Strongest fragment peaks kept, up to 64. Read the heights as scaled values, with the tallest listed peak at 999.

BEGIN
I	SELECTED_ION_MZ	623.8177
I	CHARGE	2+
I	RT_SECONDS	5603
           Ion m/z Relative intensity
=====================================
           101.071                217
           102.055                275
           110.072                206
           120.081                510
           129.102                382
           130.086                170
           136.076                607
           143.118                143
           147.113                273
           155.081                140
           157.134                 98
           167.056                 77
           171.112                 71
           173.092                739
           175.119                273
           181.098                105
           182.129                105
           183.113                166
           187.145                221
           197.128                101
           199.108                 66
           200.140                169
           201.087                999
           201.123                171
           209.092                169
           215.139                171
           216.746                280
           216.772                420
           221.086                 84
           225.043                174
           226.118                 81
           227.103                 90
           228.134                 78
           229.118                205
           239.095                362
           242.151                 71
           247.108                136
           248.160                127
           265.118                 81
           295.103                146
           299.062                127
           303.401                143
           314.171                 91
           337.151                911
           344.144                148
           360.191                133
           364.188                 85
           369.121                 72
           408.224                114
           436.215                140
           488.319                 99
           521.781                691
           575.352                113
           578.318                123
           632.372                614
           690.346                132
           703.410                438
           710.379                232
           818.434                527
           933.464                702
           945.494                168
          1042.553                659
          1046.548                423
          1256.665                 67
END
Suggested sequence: AELDDAGSSLLR (0.99)
Modified residues: none; Molecular formula: C51H87N15O21; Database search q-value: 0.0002; Protein: Proline-rich transmembrane protein 3 (PRRT3, Q5FWE3); Species: Homo sapiens; Observed mass: 1245.621 Da
Assignments:
- imm(E), 102.055
- a2, 173.092
- y1, 175.119
- b2, 201.087
- b3, 314.171
- int(LDD), 344.144
- y4, 488.319
- y5, 575.352
- y6, 632.372
- y7, 703.410
- y8, 818.434
- y9, 933.464
- y10, 1046.548

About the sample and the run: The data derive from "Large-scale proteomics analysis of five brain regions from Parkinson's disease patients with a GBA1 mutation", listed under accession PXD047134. Sample source (organism): Homo sapiens. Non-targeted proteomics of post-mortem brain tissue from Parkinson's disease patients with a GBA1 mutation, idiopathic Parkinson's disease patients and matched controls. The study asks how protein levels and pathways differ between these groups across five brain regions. Sample conditions: material: brain tissue; clinical group: idiopathic Parkinson's disease. Digestion: trypsin. For these measurements the instrument was Q Exactive HF and fragmentation was done by HCD.